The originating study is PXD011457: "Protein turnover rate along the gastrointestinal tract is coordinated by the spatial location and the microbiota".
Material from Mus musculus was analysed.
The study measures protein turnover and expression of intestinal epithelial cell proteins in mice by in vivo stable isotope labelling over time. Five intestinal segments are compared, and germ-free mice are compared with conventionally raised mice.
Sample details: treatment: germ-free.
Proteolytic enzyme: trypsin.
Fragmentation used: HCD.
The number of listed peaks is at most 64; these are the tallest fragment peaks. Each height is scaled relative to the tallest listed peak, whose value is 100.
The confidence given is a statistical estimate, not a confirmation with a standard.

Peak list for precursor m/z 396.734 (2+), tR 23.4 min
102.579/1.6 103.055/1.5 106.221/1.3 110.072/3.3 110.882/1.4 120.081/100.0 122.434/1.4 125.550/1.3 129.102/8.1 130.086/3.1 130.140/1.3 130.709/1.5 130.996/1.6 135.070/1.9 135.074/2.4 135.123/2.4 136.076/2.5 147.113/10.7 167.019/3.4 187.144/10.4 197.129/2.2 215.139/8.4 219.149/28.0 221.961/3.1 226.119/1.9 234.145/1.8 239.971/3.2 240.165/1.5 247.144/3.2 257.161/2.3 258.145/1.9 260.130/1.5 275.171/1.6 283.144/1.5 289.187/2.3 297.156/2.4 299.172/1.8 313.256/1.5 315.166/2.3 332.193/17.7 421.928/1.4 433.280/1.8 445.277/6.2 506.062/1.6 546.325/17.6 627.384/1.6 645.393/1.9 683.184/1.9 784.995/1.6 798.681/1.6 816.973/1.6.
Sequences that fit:
- FVTLGQK, probability 0.99
Calculated mass: 791.4541 Da | Explained intensity: 79% | Backbone bonds with an ion: 6 of 6 | Taxon: Mus musculus | Measured neutral mass: 791.453 Da | Residues whose order the peaks leave open: none
Identified fragments: 120.081 imm(F); 219.149 a2; 332.193 y3; 546.325 y5; 147.113 y1; 187.144 internal-TL-CO; 215.139 internal-TL; 129.102 y1-H2O; 445.277 y4; 247.144 b2; 130.086 y1-NH3; 315.166 y3-NH3; 257.161 y2-H2O; 197.129 internal-TL-H2O; 258.145 y2-NH3; 645.393 y6; 299.172 internal-LGQ; 627.384 y6-H2O; 275.171 y2